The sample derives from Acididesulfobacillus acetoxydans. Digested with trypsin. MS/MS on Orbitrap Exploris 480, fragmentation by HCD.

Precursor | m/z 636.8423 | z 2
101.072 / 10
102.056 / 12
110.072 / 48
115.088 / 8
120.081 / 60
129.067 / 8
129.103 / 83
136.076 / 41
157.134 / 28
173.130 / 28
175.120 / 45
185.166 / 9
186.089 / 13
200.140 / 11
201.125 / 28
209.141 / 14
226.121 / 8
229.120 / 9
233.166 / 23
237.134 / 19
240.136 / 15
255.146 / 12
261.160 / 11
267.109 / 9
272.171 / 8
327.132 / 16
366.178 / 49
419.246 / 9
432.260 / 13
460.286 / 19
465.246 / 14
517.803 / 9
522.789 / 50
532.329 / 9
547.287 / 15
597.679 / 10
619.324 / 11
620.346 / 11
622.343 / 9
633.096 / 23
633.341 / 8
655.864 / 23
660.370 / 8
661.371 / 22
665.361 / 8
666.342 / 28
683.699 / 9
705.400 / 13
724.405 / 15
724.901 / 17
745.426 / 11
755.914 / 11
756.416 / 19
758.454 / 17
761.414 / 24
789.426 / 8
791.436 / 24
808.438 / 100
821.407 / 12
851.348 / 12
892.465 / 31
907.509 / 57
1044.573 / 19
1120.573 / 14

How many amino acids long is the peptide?
The peptide is 10 residues long.

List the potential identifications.
VEHVFELFPR (0.99)

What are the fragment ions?
ion	m/z
y6	808.438
imm F	120.081
y7	907.509
y8++	522.789
b3	366.178
imm H	110.072
y1	175.120
a2	201.125
internal-LF-CO	233.166
y5	661.371
y8	1044.573
internal-HV	237.134
internal-HV-CO	209.141
b4	465.246
y2-NH3	255.146
imm E	102.056
internal-LF	261.160
y4	532.329
b2	229.120
y3	419.246
internal-EH	267.109
y2	272.171

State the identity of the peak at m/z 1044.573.
It is y8 at m/z 1044.573: the last 8 residues (HVFELFPR), charge 1+.